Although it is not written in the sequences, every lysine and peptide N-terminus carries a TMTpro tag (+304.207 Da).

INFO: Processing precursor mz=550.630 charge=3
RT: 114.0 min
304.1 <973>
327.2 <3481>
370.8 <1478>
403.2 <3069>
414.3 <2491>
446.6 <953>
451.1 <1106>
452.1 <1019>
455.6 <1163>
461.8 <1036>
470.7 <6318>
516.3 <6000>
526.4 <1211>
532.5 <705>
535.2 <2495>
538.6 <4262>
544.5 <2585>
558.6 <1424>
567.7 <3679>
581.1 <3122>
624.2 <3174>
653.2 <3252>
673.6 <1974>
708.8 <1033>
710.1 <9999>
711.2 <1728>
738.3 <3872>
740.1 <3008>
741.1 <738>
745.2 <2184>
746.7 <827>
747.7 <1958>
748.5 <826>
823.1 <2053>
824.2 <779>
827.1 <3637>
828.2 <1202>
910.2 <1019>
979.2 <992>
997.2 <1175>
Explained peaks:
304.1: y2
403.2: y3
516.3: y4
653.2: y5
327.2: y5²⁺
740.1: y6
370.8: y6²⁺
827.1: y7
414.3: y7²⁺
470.7: y8²⁺
535.2: y9²⁺
581.1: b2
710.1: b3
823.1: b4
910.2: b5
455.6: b5²⁺
997.2: b6
567.7: b7²⁺
624.2: b8²⁺
673.6: b9²⁺
738.3: b10²⁺
461.8: y8-H2O²⁺
446.6: b5-H2O²⁺
979.2: b6-H2O
558.6: b7-H2O²⁺
544.5: parent-H2O³⁺
711.2: b3 iso1
741.1: y6 iso1
824.2: b4 iso1
828.2: y7 iso1
Candidate peptides:
  FEELSSHLVER (confidence 99%)
Mods: only the fixed ones | Chemical formula: C67[13C]7H117N17[15N]2O23 | Monoisotopic mass: 1648.8745 Da | Bond coverage: 9 of 10 | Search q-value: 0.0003 | Measured neutral mass: 1648.868 Da

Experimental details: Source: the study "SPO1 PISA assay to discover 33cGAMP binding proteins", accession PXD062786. Sample from Bacillus phage SPO1. Sample conditions: material: phage-infected cell lysate; extract: soluble protein after heat treatment (PISA); multiplexed conditions: buffer control, 3′3′-cGAMP 200 µM, 3′3′-cGG 200 µM; heat gradient 48–58 °C. The sample was digested using trypsin. For these measurements the instrument was Orbitrap Eclipse and fragmentation was done by CID. Fragments were measured at unit resolution, so match them within 0.5 m/z.